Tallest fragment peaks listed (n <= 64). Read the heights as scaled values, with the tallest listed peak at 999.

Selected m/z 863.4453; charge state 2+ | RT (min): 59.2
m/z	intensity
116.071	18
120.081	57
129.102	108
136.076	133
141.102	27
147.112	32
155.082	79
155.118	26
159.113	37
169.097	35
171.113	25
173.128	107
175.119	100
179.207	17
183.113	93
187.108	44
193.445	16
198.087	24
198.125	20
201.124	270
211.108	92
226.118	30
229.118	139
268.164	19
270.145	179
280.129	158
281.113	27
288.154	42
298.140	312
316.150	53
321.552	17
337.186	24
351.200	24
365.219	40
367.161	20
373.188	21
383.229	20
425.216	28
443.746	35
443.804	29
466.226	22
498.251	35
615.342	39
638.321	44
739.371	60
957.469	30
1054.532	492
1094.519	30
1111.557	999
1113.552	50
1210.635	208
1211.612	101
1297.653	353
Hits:
1. EVSISVGPAFTNVYSR - secure, 99%
PTMs: none
Mass error: +1.6 ppm
Explained intensity: 75%
Measured neutral mass: 1724.876 Da
Cleavage: one end was not made by the enzyme
Stretches of unproven order: E1-V2, A9-F10, N12-V13, Y14-S15
What each peak is:
y1 175.119
y3 425.216
y5 638.321
y6 739.371
y8 957.469
y9 1054.532
y10 1111.557
y11 1210.635
y12 1297.653
b2 229.118
b3 316.150
b6 615.342
y10-NH3 1094.519
b2-H2O 211.108
b3-H2O 298.140
b5-H2O 498.251
a2 201.124
a3 288.154
internal-PA-CO 141.102
internal-GP 155.082
internal-VS-CO 159.113
internal-PA 169.097
internal-VS 187.108
internal-GPA 226.118
internal-GPAF 373.188
imm. F 120.081
imm. Y 136.076

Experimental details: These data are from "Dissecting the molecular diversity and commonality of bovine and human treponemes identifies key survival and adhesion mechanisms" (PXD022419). Sample conditions: material: cell pellet. The protease used was trypsin. Data were collected on Q Exactive.